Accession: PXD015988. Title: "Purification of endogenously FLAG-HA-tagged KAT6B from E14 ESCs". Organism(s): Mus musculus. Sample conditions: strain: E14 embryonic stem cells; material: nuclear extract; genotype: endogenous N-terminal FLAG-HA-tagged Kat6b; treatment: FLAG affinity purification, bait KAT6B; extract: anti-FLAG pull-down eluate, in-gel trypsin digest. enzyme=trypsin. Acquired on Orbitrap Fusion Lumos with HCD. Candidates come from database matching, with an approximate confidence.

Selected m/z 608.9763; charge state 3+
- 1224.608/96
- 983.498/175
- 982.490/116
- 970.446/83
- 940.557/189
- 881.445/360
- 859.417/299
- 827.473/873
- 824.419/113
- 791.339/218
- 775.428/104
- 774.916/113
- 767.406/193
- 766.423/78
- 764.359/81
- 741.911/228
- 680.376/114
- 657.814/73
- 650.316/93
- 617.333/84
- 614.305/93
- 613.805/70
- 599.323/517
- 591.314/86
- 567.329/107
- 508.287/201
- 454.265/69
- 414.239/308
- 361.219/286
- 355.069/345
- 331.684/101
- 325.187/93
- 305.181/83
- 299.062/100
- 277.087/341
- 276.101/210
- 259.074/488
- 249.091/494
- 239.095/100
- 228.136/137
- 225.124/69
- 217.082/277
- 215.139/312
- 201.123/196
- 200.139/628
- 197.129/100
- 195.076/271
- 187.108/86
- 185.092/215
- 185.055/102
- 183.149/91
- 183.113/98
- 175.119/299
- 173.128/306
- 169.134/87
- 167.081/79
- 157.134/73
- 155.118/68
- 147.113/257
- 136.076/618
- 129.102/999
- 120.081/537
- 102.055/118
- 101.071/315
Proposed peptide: M[Oxidation]EPVKELTGGSATFSVR [0.99]
Chemical formula: C78H129N21O27S
Theoretical neutral mass: 1823.9087 Da
Share of listed intensity explained: 32%
Backbone bonds with an ion: 10 of 16
Protein's organism: Mus musculus
Measured neutral mass: 1823.907 Da
Residues whose order the peaks leave open: M1-E2, P3-K5, E6-L7, A12-T13, S15-V16
Peak assignments:
- imm. F, 120.08
- a2, 249.09
- b2-H2O, 259.07
- y9, 881.45
- b2, 277.09
- y1, 175.12
- y3, 361.22
- y4, 508.29
- y7, 767.41
- b9-H2O, 983.50
- imm. E, 102.06
- y10, 982.49
- y6, 680.38
- y8, 824.42
- y15 2+, 774.92
- y6-H2O 2+, 331.68
- y12, 1224.61
- b13-H2O 2+, 650.32
- y5-H2O, 591.31
- y15-NH3 2+, 766.42
- EPVK internal, 454.27